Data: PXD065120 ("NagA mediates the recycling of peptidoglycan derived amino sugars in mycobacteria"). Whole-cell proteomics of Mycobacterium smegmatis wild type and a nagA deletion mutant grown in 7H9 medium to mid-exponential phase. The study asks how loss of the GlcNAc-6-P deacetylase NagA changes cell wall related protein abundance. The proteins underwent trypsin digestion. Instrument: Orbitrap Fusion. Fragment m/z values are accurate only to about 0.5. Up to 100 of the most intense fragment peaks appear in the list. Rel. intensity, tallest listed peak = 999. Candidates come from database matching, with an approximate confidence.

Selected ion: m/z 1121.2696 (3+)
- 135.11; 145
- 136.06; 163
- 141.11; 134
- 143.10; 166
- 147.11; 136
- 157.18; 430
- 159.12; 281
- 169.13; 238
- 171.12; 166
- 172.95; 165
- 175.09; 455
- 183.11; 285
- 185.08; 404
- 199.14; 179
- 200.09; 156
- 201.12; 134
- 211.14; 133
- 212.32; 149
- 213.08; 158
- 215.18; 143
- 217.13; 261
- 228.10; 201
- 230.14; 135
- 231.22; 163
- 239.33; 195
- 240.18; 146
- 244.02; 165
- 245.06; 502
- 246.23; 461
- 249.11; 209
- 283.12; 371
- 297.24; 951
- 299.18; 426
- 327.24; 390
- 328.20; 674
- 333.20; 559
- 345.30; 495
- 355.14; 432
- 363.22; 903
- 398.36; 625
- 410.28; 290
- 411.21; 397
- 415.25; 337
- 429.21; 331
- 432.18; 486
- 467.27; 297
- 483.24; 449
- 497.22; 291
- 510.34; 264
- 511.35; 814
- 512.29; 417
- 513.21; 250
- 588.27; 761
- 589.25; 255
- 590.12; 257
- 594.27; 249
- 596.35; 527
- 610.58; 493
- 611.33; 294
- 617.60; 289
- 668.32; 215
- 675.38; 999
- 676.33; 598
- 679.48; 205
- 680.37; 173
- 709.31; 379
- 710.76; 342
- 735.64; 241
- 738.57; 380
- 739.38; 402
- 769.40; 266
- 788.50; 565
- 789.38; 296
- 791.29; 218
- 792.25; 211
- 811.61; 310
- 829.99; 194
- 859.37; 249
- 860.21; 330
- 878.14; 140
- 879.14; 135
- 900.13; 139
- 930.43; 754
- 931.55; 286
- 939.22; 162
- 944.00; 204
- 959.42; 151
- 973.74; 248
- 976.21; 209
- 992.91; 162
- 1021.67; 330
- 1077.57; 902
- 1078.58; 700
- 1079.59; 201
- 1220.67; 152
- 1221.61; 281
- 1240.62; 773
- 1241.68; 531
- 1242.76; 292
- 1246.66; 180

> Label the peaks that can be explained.
imm Y 136.06, a2 or y1-H2O 157.18, imm W 159.12, y1 175.09, b2 185.08, y2-H2O 228.10, b5 398.36, y3 432.18, b6 511.35, y5 588.27, y5 isotope 589.25, b7 610.58, y6 675.38, y13²⁺ 735.64, b8 738.57, y7 788.50, y7 isotope 789.38, y8 859.37, y9 930.43, y9 isotope 931.55, y10 1077.57, y10 isotope 1078.58, b13 1220.67, y11 1240.62, y11 isotope 1241.68

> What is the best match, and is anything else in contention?
AIVGGIVQPGQAELLTPFTTQYFAAISGVWAR (prob. 0.99)

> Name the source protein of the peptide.
Aminopeptidase N (MSMEI_4573, I7FI17), residues 766 to 797.